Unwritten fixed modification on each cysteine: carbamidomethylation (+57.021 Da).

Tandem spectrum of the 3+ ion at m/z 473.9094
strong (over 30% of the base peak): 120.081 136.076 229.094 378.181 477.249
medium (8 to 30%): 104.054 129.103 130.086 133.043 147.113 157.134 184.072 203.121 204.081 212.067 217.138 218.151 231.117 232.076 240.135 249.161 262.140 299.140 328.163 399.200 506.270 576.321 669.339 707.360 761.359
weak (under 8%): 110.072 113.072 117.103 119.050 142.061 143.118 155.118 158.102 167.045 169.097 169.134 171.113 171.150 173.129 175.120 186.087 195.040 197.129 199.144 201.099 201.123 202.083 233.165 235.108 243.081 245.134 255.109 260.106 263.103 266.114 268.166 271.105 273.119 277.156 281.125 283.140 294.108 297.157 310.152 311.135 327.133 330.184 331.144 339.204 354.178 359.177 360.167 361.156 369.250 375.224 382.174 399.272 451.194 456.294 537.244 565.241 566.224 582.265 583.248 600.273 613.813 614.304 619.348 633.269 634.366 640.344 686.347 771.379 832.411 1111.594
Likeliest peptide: NNVANSLMVVCAK
Match probability: 99%
Mods: only the fixed ones
Chemical formula: C58H102N18O19S2
Matched intensity: 44%
From protein: Ornithine carbamoyltransferase (HMPREF9195_01151, A0AA87TEX5)
Position in protein: 166-178
Neutral mass: 1418.706 Da
Residues whose order the peaks leave open: N5-S6
Annotation:
147.113	y1
218.151	y2
378.181	y3
477.249	y4
576.321	y5
707.360	y6
229.094	b2
328.163	b3
399.200	b4
600.273	b6
129.103	y1-H2O
130.086	y1-NH3
201.123	y2-NH3
361.156	y3-NH3
212.067	b2-NH3
310.152	b3-H2O
311.135	b3-NH3
382.174	b4-NH3
582.265	b6-H2O
583.248	b6-NH3
201.099	a2
255.109	int. ANS-H2O
273.119	int. ANS
330.184	int. MVV
331.144	int. VCA
359.177	int. VVC
104.054	immonium M
133.043	immonium C(cam)

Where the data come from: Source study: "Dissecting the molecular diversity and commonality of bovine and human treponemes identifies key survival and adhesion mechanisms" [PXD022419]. Sample conditions: material: cell pellet. The protease here was trypsin. Tandem mass spectra were obtained on Q Exactive.